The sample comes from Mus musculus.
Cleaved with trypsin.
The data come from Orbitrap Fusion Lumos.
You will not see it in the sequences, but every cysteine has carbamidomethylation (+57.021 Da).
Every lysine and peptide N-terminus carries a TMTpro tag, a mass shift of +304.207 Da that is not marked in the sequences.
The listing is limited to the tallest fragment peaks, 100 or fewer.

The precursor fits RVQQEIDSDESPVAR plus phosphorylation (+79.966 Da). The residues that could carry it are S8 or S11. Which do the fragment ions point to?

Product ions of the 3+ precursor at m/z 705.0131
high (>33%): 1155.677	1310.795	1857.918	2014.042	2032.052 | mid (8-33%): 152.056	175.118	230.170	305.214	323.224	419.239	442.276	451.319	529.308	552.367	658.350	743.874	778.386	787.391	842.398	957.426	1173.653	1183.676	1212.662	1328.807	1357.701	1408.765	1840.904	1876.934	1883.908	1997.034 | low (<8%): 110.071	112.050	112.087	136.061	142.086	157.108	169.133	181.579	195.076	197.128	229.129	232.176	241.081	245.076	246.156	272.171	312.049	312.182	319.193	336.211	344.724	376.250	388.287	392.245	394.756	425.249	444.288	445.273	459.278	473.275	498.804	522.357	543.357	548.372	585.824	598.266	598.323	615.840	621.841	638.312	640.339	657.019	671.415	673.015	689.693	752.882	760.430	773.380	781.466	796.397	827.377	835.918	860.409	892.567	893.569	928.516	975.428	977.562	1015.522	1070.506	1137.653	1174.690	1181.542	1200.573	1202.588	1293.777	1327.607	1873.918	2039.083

The modification is placed on S8, which gives RVQQEIDS[+79.9663]DESPVAR. The assignment to S8 agrees with y5 at 529.308, y6 at 658.350 and y7 at 773.380, while the assignment to S11 does not.

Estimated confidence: 99%
Identified fragments:
mz,ion
112.09,R-NH3 immonium
157.11,y1-H2O
175.12,y1
229.13,y2-NH3
246.16,y2
305.21,whole tag
336.21,b3-NH3^2
344.72,b3^2
425.25,y4-NH3
442.28,y4
473.28,b5^2
529.31,y5
543.36,b2-NH3
621.84,b8-H3PO4^2
640.34,y6-H2O
658.35,y6
671.42,b3-NH3
743.87,b10-H3PO4^2
773.38,y7
787.39,b11-H3PO4^2
827.38,b11-H2O^2
835.92,b12-H3PO4^2
842.40,y8-H3PO4
928.52,b5-NH3
957.43,y9-H3PO4
1070.51,y10-H3PO4
1173.65,b7
1327.61,y12-H3PO4
1357.70,b9-H3PO4